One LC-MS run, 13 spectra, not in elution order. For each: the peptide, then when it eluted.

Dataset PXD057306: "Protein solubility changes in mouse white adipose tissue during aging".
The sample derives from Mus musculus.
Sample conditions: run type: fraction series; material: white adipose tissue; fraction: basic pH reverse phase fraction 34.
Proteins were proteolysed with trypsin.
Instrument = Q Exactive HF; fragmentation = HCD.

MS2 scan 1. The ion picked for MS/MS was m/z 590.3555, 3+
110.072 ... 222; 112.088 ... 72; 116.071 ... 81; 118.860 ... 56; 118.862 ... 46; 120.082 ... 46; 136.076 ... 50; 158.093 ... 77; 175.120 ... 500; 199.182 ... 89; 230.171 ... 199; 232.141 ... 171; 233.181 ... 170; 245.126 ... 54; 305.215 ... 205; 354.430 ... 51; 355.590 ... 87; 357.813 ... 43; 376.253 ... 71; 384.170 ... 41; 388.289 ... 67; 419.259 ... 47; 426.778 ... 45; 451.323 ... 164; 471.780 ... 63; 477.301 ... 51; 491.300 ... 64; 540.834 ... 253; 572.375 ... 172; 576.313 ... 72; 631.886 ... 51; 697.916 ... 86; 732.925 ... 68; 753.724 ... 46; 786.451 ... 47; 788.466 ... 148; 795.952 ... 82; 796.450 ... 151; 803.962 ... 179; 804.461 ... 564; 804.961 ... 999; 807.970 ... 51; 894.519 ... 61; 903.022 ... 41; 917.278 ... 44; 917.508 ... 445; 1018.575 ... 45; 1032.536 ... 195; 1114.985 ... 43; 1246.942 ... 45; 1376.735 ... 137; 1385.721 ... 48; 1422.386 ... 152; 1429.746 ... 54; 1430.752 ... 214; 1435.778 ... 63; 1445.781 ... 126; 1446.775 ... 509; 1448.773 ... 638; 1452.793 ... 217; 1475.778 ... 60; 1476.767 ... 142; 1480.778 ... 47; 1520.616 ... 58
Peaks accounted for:
175.120: y1 +R
576.313: y5
788.466: y7 +VI
917.508: y8 +E
1032.536: y9 +D
426.778: b2^2 +[TMTpro]-K[TMTpro]D
491.300: b3^2 +E
540.834: b4^2 +V
697.916: b7^2 +ISN
158.093: y1-17
245.126: y2-17
631.886: b6-18^2
112.088: imm R-17
305.215: tag ion
Top hit: [TMTpro]-K[TMTpro]DEVISNLSR 0.99
Elution time: 32.4 minutes

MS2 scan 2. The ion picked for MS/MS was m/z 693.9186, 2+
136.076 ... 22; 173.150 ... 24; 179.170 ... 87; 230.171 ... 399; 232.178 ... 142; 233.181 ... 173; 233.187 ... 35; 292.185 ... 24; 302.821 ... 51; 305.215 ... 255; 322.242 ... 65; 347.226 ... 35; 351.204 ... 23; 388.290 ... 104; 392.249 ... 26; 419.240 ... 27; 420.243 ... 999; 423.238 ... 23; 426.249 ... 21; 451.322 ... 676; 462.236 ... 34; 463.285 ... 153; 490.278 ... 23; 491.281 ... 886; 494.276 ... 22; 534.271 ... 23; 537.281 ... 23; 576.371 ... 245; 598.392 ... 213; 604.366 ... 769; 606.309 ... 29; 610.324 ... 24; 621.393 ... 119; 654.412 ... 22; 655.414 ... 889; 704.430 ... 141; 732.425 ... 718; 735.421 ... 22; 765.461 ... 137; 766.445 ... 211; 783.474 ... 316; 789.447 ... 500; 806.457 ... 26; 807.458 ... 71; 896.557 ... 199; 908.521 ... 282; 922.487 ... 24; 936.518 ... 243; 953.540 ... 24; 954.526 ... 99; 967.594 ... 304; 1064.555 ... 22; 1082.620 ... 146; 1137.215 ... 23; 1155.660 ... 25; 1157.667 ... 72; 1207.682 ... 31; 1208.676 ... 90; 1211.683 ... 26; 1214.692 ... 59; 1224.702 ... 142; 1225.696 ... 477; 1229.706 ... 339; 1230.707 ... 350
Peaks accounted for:
451.322: y1 +K[TMTpro]
598.392: y2 +F
655.414: y3 +G
783.474: y4 +Q
896.557: y5 +L
967.594: y6 +A
420.243: b1 +[TMTpro]-D
491.281: b2 +A
604.366: b3 +L
732.425: b4 +Q
789.447: b5 +G
936.518: b6 +F
765.461: y4-18
766.445: y4-17
392.249: a1
463.285: a2
576.371: a3
704.430: a4
908.521: a6
305.215: tag ion
Top hit: [TMTpro]-DALQGFK[TMTpro] 0.99
Elution time: 39.6 minutes

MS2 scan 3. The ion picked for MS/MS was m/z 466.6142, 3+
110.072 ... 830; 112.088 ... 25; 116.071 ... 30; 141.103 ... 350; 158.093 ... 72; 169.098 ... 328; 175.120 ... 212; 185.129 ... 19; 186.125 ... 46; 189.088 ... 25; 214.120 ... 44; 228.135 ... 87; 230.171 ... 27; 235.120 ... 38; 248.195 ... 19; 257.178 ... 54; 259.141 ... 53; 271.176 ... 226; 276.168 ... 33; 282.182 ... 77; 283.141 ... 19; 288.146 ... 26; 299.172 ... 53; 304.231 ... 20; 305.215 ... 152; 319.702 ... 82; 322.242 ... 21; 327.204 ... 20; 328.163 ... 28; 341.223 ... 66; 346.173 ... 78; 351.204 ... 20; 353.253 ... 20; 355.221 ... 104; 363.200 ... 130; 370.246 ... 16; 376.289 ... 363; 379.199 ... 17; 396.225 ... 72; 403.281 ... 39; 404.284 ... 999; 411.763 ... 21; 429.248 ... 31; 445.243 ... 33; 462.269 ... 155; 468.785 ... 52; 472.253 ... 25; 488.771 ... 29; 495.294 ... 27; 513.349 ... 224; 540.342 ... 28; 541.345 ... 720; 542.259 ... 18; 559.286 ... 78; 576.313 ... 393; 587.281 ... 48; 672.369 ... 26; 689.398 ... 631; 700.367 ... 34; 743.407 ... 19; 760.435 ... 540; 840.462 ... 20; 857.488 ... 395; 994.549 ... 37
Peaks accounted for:
175.120: y1 +R
276.168: y2 +T
363.200: y3 +S
462.269: y4 +V
576.313: y5 +N
689.398: y6 +L
760.435: y7 +A
857.488: y8 +P
429.248: y8^2
994.549: y9 +H
404.284: b1 +[TMTpro]-V
541.345: b2 +H
271.176: b2^2
319.702: b3^2 +P
355.221: b4^2 +A
411.763: b5^2 +L
468.785: b6^2 +N
158.093: y1-17
259.141: y2-17
346.173: y3-17
445.243: y4-17
559.286: y5-17
672.369: y6-17
743.407: y7-17
840.462: y8-17
488.771: y9-18^2
376.289: a1
513.349: a2
141.103: internal-PA-28
169.098: internal-PA
185.129: internal-AL
186.125: internal-NV-28
189.088: internal-ST
214.120: internal-NV
228.135: internal-LN
235.120: internal-HP
282.182: internal-PAL
299.172: internal-ALN
327.204: internal-LNV
396.225: internal-PALN
495.294: internal-PALNV
110.072: imm H
112.088: imm R-17
305.215: tag ion
Top hit: [TMTpro]-VHPALNVSTR 0.99
Elution time: 14.8 minutes

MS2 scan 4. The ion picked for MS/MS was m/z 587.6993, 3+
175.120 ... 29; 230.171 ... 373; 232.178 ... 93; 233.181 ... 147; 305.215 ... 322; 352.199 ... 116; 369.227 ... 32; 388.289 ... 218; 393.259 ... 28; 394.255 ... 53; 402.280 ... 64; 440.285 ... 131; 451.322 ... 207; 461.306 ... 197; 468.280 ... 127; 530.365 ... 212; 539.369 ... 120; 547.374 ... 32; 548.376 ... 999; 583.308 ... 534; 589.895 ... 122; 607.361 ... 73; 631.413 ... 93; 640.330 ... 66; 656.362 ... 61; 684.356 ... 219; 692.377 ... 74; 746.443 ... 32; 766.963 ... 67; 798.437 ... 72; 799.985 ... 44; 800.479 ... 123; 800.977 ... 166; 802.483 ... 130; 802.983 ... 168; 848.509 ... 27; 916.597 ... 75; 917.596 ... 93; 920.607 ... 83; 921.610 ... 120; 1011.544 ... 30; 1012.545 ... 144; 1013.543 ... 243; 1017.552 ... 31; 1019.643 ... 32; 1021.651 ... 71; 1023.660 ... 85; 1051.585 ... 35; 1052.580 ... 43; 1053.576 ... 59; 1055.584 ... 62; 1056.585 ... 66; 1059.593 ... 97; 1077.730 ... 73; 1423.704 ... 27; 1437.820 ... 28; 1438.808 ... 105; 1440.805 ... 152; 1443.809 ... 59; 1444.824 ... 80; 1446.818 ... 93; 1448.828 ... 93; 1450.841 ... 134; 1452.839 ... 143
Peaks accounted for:
451.322: y1 +K[TMTpro]
548.376: y2 +P
1077.730: y4 +PK[TMTpro]
539.369: y4^2
589.895: y5^2 +T
468.280: b1 +[TMTpro]-Y
583.308: b2 +D
684.356: b3 +T
607.361: b5^2 +PK[TMTpro]
530.365: y2-18
440.285: a1
656.362: a3
631.413: internal-TPK[TMTpro]
746.443: internal-DTPK[TMTpro]
305.215: tag ion
Top hit: [TMTpro]-YDTPK[TMTpro]PK[TMTpro] 0.98
Elution time: 20.4 minutes

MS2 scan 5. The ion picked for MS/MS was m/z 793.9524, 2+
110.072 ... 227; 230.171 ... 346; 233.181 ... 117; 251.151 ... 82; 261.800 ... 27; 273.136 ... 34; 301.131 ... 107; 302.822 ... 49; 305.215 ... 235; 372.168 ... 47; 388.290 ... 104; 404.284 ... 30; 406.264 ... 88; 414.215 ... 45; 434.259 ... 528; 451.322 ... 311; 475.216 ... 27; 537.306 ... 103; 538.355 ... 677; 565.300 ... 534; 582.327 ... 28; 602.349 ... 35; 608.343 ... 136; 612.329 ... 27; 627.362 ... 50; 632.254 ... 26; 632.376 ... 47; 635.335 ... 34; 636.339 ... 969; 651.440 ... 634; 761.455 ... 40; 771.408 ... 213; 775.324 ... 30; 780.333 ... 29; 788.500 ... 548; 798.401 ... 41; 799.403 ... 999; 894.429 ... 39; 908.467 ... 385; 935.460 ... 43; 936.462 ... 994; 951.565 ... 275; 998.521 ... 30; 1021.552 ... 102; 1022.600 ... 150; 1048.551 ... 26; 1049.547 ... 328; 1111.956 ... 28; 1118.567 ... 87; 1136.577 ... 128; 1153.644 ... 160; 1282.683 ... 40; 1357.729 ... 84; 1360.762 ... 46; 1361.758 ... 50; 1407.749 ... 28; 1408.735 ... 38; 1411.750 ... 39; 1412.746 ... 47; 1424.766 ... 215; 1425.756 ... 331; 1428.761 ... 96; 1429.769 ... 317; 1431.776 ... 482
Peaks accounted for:
451.322: y1 +K[TMTpro]
538.355: y2 +S
651.440: y3 +L
788.500: y4 +H
951.565: y5 +Y
1022.600: y6 +A
1153.644: y7 +M
434.259: b1 +[TMTpro]-E
565.300: b2 +M
636.339: b3 +A
799.403: b4 +Y
936.462: b5 +H
1049.547: b6 +L
1136.577: b7 +S
1118.567: b7-18
406.264: a1
537.306: a2
608.343: a3
771.408: a4
908.467: a5
1021.552: a6
251.151: internal-HL
273.136: internal-YH-28
301.131: internal-YH
372.168: internal-AYH
414.215: internal-YHL
110.072: imm H
305.215: tag ion
Top hit: [TMTpro]-EMAYHLSK[TMTpro] 0.99
Elution time: 25.9 minutes

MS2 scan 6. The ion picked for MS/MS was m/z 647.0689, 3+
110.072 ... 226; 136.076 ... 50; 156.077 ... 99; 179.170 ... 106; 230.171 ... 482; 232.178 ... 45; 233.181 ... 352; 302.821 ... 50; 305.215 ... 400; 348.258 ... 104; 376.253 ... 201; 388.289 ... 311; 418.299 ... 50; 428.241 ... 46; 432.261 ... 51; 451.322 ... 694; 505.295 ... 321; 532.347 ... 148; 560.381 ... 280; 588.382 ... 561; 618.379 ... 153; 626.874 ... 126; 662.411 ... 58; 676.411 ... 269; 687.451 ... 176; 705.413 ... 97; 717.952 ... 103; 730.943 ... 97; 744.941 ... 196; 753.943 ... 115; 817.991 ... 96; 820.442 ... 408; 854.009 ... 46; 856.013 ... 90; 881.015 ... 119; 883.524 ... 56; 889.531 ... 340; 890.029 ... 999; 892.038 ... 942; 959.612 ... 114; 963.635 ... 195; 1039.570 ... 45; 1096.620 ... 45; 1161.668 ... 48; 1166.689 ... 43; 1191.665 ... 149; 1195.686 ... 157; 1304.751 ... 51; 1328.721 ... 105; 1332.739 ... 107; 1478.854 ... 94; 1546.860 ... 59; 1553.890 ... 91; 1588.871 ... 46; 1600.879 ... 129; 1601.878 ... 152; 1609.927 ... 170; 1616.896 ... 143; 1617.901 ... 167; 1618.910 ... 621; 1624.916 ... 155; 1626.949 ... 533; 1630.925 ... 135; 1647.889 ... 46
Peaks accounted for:
451.322: y1 +K[TMTpro]
588.382: y2 +H
687.451: y3 +V
560.381: y4^2 +K[TMTpro]
717.952: y7^2 +LSD
376.253: b1 +[TMTpro]-A
505.295: b2 +E
618.379: b3 +L
705.413: b4 +S
820.442: b5 +D
626.874: b6^2 +K[TMTpro]
676.411: b7^2 +V
744.941: b8^2 +H
348.258: a1
110.072: imm H
305.215: tag ion
Top hit: [TMTpro]-AELSDK[TMTpro]VHK[TMTpro] 0.99
Elution time: 24.3 minutes

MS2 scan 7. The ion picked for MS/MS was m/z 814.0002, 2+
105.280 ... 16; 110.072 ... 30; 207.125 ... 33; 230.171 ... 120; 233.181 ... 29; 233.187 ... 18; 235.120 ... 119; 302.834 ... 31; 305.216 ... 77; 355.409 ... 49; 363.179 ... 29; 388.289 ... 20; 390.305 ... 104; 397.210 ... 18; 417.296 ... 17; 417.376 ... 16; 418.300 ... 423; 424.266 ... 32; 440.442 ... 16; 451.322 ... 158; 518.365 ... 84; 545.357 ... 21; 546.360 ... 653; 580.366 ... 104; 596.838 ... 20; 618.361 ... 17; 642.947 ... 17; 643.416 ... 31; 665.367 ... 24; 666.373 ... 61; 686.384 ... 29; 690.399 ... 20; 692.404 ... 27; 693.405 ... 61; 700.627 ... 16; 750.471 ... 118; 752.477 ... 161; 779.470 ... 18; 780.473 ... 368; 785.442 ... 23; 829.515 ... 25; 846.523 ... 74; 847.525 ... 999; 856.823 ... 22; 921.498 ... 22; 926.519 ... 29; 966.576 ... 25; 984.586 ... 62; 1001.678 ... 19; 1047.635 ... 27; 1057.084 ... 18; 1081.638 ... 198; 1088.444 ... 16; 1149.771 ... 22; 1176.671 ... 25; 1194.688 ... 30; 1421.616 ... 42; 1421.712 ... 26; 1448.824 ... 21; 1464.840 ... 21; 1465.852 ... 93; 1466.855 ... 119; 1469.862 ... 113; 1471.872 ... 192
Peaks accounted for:
451.322: y1 +K[TMTpro]
580.366: y2 +E
750.471: y4 +GL
847.525: y5 +P
424.266: y5^2
984.586: y6 +H
1081.638: y7 +P
418.300: b1 +[TMTpro]-L
546.360: b2 +Q
643.416: b3 +P
780.473: b4 +H
1047.635: b7 +PGL
1176.671: b8 +E
829.515: y5-18
966.576: y6-18
596.838: y8-17^2
390.305: a1
518.365: a2
752.477: a4
207.125: internal-PH-28
235.120: internal-PH
363.179: internal-QPH
397.210: internal-PGLE
110.072: imm H
305.216: tag ion
Top hit: [TMTpro]-LQPHPGLEK[TMTpro] 0.99
Elution time: 24.9 minutes

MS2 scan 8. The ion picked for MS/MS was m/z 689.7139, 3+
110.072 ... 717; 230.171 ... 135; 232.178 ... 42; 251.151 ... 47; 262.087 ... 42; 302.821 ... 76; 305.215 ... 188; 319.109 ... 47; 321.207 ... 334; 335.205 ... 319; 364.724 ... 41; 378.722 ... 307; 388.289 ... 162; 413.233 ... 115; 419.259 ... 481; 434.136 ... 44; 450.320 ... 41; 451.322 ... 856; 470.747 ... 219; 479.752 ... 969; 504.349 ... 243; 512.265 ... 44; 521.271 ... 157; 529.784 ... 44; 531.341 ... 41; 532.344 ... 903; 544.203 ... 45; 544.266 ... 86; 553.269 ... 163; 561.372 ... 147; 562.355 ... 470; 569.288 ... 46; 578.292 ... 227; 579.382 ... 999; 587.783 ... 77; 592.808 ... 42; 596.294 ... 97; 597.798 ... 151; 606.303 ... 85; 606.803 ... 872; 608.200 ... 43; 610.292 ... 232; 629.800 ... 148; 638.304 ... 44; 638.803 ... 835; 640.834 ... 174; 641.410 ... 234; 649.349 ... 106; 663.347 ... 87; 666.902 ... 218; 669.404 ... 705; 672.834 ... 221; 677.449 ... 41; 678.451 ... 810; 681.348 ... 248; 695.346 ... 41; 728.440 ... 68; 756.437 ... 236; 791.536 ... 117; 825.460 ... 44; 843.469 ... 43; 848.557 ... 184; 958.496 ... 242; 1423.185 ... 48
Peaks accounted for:
451.322: y1 +K[TMTpro]
579.382: y2 +Q
678.451: y3 +V
791.536: y4 +L
848.557: y5 +G
419.259: b1 +[TMTpro]-N
532.344: b2 +L
669.404: b3 +H
335.205: b3^2
756.437: b4 +S
378.722: b4^2
843.469: b5 +S
958.496: b6 +D
479.752: b6^2
553.269: b7^2 +M[Oxidation]
610.292: b8^2 +N
638.803: b9^2 +G
695.346: b10^2 +L
561.372: y2-18
562.355: y2-17
825.460: b5-18
413.233: b5-18^2
470.747: b6-18^2
544.266: b7-18^2
629.800: b9-18^2
504.349: a2
641.410: a3
728.440: a4
251.151: internal-LH
262.087: internal-M[Oxidation]N
319.109: internal-M[Oxidation]NG
434.136: internal-DM[Oxidation]NG
110.072: imm H
305.215: tag ion
Top hit: [TMTpro]-NLHSSDM[Oxidation]NGLVQK[TMTpro] 0.99
Elution time: 21.0 minutes

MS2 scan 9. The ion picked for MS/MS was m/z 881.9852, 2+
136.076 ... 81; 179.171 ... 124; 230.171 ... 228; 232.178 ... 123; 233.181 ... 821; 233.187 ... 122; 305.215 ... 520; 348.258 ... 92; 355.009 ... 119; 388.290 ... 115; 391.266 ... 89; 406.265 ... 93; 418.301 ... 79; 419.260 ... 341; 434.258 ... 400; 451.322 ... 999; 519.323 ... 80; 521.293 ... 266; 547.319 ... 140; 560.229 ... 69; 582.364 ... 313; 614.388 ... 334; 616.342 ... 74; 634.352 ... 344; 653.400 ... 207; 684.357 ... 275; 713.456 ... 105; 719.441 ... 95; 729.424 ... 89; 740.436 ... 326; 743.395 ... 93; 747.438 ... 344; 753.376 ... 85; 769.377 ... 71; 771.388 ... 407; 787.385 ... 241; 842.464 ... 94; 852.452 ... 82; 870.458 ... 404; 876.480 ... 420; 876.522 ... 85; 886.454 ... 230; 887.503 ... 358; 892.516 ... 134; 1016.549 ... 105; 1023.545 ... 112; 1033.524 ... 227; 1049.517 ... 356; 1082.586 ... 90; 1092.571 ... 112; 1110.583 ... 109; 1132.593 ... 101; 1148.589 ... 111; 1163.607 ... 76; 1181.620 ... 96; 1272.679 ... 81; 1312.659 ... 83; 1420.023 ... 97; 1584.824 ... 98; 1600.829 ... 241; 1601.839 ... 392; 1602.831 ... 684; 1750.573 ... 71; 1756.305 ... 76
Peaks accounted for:
451.322: y1 +K[TMTpro]
582.364: y2 +M
653.400: y3 +A
740.436: y4 +S
887.503: y5 +F
1016.549: y6 +E
419.260: b1 +[TMTpro]-N
547.319: b2 +Q
634.352: b3 +S
747.438: b4 +L
876.480: b5 +E
1023.545: b6 +F
1110.583: b7 +S
1181.620: b8 +A
1312.659: b9 +M
616.342: b3-18
729.424: b4-18
1092.571: b7-18
1163.607: b8-18
391.266: a1
519.323: a2
719.441: a4
1082.586: a7
305.215: tag ion
Top hit: [TMTpro]-NQSLEFSAMK[TMTpro] 0.90
Elution time: 46.1 minutes

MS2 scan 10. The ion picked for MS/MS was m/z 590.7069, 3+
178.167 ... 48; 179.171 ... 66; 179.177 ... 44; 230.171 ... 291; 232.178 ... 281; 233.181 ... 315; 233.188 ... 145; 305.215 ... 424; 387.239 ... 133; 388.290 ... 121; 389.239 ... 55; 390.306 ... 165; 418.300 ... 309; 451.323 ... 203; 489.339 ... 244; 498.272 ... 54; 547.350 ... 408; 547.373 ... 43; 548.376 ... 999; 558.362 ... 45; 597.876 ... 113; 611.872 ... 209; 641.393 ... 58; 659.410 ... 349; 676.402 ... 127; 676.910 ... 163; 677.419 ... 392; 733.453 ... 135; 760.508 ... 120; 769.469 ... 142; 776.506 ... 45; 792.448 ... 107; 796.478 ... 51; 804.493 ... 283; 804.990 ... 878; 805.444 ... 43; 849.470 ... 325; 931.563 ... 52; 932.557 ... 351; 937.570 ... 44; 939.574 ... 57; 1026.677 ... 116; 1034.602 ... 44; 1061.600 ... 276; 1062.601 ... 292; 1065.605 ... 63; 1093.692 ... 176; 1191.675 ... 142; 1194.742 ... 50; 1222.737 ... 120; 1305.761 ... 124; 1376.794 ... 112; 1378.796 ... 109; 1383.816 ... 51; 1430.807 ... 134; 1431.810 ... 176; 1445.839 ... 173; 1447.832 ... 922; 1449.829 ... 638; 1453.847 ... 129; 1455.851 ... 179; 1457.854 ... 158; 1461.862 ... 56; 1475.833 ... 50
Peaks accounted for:
451.323: y1 +K[TMTpro]
548.376: y2 +P
677.419: y3 +E
792.448: y4 +D
849.470: y5 +G
641.393: y6^2 +K[TMTpro]
676.910: y7^2 +A
418.300: b1 +[TMTpro]-L
489.339: b2 +A
1093.692: b5 +K[TMTpro]GD
547.350: b5^2
1222.737: b6 +E
611.872: b6^2
659.410: y3-18
390.306: a1
1194.742: a6
676.402: internal-AK[TMTpro]GD
305.215: tag ion
Top hit: [TMTpro]-LAK[TMTpro]GDEPK[TMTpro] 0.99
Elution time: 22.6 minutes

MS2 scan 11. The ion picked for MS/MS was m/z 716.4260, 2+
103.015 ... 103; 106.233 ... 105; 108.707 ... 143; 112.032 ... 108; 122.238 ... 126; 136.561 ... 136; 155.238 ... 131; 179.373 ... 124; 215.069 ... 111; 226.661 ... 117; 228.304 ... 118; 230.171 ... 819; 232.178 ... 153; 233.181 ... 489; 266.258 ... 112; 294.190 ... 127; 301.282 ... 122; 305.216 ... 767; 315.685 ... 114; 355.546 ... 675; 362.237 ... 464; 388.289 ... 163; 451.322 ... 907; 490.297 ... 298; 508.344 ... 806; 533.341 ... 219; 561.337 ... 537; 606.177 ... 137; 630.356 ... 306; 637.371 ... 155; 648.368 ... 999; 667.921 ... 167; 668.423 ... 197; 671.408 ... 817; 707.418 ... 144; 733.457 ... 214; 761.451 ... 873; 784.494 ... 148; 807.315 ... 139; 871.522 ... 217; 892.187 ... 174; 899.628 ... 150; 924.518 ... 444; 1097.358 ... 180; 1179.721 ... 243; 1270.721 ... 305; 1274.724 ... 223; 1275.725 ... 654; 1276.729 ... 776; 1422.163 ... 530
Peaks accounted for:
451.322: y1 +K[TMTpro]
508.344: y2 +G
671.408: y3 +Y
784.494: y4 +L
871.522: y5 +S
362.237: b1 +[TMTpro]-G
490.297: b2 +Q
561.337: b3 +A
648.368: b4 +S
761.451: b5 +L
924.518: b6 +Y
630.356: b4-18
533.341: a3
733.457: a5
707.418: p-18^2
305.216: tag ion
Top hit: [TMTpro]-GQASLYGK[TMTpro] 0.90
Elution time: 23.3 minutes

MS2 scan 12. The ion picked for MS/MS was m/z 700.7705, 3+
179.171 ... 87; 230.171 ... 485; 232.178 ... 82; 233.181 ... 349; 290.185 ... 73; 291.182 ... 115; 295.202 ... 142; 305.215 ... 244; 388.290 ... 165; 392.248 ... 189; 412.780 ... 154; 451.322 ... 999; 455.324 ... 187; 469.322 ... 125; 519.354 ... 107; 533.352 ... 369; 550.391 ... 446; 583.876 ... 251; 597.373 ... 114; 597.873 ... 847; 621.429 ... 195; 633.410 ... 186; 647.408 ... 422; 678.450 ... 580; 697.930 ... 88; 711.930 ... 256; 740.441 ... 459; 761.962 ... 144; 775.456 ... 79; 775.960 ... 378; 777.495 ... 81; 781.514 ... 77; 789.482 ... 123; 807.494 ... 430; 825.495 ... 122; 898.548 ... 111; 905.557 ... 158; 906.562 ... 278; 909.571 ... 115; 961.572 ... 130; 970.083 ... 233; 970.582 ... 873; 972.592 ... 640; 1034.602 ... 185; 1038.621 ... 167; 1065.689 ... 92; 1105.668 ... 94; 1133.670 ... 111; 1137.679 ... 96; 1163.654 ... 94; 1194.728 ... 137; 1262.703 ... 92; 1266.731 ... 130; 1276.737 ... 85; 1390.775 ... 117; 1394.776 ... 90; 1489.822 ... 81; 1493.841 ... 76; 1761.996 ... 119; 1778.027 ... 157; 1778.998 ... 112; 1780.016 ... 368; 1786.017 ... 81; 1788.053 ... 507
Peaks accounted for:
451.322: y1 +K[TMTpro]
550.391: y2 +V
621.429: y3 +A
678.450: y4 +G
807.494: y5 +E
906.562: y6 +V
392.248: b1 +[TMTpro]-S
412.780: b2^2 +K[TMTpro]
469.322: b3^2 +L
1065.689: b4 +Q
533.352: b4^2
597.873: b5^2 +E
647.408: b6^2 +V
711.930: b7^2 +E
740.441: b8^2 +G
775.960: b9^2 +A
825.495: b10^2 +V
789.482: y5-18
305.215: tag ion
Top hit: [TMTpro]-SK[TMTpro]LQEVEGAVK[TMTpro] 0.99
Elution time: 48.5 minutes

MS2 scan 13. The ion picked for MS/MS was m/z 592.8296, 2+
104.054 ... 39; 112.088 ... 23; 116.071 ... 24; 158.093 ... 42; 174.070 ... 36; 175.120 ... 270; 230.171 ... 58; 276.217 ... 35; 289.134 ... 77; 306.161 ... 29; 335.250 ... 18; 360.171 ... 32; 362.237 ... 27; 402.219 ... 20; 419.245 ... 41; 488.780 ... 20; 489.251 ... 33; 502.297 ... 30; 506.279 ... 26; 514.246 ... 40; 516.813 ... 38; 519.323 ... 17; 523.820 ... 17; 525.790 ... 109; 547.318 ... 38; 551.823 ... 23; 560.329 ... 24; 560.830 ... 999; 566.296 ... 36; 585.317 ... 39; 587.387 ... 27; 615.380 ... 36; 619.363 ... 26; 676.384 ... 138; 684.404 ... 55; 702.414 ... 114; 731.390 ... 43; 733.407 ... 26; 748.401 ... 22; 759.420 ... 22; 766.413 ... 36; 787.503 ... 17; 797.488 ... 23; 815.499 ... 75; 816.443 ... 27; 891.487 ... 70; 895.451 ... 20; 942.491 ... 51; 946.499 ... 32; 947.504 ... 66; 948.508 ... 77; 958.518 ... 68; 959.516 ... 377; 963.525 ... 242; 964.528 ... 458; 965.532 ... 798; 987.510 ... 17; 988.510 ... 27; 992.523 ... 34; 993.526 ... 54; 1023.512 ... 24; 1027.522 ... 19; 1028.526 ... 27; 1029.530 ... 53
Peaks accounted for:
175.120: y1 +R
306.161: y2 +M
419.245: y3 +L
506.279: y4 +S
619.363: y5 +L
676.384: y6 +G
362.237: b1 +[TMTpro]-G
566.296: b3 +M[Oxidation]G
766.413: b5 +LS
158.093: y1-17
289.134: y2-17
402.219: y3-17
489.251: y4-17
759.420: y7-64
502.297: b3-64
615.380: b4-64
702.414: b5-64
748.401: b5-18
815.499: b6-64
992.523: b7-18
560.830: p-64^2
104.054: imm M
112.088: imm R-17
Top hit: [TMTpro]-GM[Oxidation]GLSLMR 0.99
Elution time: 27.5 minutes